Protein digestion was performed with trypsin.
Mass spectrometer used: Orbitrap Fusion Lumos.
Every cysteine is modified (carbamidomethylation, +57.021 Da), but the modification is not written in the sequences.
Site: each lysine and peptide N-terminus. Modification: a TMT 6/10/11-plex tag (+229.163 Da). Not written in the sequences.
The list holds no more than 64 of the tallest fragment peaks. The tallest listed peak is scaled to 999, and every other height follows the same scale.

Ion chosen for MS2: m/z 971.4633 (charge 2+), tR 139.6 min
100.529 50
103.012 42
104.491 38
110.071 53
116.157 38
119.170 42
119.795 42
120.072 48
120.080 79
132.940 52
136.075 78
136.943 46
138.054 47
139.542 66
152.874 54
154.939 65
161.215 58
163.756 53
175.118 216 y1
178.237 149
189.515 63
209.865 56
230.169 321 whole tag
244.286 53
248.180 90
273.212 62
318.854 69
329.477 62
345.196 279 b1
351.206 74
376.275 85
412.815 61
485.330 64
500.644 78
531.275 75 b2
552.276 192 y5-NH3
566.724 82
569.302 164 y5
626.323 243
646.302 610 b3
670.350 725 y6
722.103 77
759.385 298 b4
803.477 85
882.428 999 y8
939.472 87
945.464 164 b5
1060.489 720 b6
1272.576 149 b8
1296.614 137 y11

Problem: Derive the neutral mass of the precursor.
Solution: Take the m/z, subtract 1.00728, multiply what remains by 2, and you get 1940.912 Da.

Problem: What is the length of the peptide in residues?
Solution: Residue count: 14.

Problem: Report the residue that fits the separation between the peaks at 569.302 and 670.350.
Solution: Delta = 101.048; match: threonine (T) (residue mass 101.048).

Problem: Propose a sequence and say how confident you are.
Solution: DWDLWDPDTPPAER [very high, 99%]

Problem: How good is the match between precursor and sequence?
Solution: Error +0.7 ppm vs. calculated m/z 971.4626.

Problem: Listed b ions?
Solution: b1, b2, b3, b4, b5, b6 and b8.

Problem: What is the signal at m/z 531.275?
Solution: The peak at m/z 531.275 is the ion b2, which here means the first 2 residues (DW), charge 1+.